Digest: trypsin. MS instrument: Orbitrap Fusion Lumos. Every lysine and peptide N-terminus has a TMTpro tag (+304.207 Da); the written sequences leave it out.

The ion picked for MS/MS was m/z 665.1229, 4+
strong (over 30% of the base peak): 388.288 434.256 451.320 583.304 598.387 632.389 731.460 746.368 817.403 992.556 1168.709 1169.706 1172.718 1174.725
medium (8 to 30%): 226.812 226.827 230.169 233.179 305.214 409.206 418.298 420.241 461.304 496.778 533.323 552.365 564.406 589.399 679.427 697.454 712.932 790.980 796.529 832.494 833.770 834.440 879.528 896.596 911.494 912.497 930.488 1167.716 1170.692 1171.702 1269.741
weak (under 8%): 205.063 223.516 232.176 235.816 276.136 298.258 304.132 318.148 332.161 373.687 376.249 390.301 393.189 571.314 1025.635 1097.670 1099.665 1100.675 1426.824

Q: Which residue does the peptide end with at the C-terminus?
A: The residue is lysine (K).

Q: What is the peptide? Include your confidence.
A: DYYAIM[Oxidation]GVKPTDDLK
Probability correct: 0.99
Alternative assignments: n/a

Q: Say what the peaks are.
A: {"451.320": "y1", "564.406": "y2", "679.427": "y3", "992.556": "y6", "496.778": "y6 2+", "712.932": "y7 2+", "790.980": "y9 2+", "420.241": "b1", "583.304": "b2", "746.368": "b3", "817.403": "b4", "930.488": "b5", "304.132": "internal M[Oxidation]GV", "318.148": "internal IM[Oxidation]G", "332.161": "internal AIM[Oxidation]", "589.399": "internal GVK", "305.214": "cleaved tag"}

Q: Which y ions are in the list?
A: y1, y2, y3, y6, y7 and y9.